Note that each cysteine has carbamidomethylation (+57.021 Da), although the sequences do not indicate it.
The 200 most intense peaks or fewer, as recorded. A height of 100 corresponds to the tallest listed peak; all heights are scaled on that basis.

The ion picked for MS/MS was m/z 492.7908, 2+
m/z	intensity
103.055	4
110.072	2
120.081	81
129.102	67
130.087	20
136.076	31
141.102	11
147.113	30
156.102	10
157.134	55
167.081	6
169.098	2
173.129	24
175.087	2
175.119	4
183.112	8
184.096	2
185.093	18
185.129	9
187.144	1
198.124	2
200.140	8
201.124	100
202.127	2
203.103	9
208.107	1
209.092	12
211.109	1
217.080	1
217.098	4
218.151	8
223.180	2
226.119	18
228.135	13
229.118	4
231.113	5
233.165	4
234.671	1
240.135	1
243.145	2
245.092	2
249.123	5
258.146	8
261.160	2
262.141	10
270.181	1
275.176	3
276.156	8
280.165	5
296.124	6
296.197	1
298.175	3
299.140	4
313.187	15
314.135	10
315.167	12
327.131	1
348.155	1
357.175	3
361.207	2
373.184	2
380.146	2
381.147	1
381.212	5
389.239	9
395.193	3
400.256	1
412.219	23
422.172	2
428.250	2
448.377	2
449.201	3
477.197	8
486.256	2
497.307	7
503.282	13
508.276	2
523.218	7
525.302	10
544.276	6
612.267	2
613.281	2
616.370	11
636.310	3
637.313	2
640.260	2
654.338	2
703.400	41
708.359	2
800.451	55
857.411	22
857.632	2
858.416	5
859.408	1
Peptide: ALPSINIEK (prob. 99%)
Elemental formula: C44H77N11O14 | Precursor mass error: +1.9 ppm | Explained intensity: 40% | Cleavages seen: 7 of 8 | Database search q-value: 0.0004 | Source protein: Uncharacterized protein (TPE_0327, S5ZXX2) | Position in protein: 183-191 | Measured neutral mass: 983.567 Da
Annotation: 129.102 is y1-H2O, 157.134 is a2, 800.451 is y7, 703.400 is y6, 147.113 is y1, 412.219 is internal-PSIN, 130.087 is y1-NH3, 503.282 is y4, 315.167 is internal-SIN, 616.370 is y5, 525.302 is internal-PSINI, 185.129 is b2, 389.239 is y3, 276.156 is y2, 258.146 is y2-H2O, 280.165 is internal-LPS-H2O, 357.175 is internal-NIE, 298.175 is internal-LPS, 486.256 is y4-NH3, 428.250 is internal-SINI
Likely interfering peptide: EFAEFVDK [z=2] - 262.141 is y2, 348.155 is b3, 361.207 is y3, 477.197 is b4, 508.276 is y4, 708.359 is y6

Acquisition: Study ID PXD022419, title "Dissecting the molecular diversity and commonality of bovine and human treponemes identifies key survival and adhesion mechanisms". The sample: organism: Treponema pedis; material: cell pellet. Peptides were generated by digestion with trypsin. What were the spectra measured on? Q Exactive.